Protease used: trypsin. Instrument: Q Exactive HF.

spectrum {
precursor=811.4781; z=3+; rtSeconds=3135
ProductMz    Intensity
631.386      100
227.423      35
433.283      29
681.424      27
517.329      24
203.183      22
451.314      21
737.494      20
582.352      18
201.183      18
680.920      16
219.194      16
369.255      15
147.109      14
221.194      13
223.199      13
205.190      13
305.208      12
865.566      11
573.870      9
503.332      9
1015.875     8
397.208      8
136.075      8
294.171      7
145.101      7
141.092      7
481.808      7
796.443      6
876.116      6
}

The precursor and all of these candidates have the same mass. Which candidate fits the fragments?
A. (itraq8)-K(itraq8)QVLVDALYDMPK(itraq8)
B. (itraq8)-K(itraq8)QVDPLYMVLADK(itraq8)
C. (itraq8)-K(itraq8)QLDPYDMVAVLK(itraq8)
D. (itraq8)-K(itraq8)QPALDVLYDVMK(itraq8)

Option D, (itraq8)-K(itraq8)QPALDVLYDVMK(itraq8). The matched b and y ions number 4 for A, 4 for B, 4 for C and 12 for D.

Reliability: 99%
Annotated peaks: 451.314 is y1, 582.352 is y2, 681.424 is y3, 796.443 is y4, 737.494 is b1, 369.255 is b1++, 865.566 is b2, 433.283 is b2++, 481.808 is b3++, 517.329 is b4++, 573.870 is b5++, 631.386 is b6++, 680.920 is b7++, 136.075 is immonium Y, 305.208 is whole tag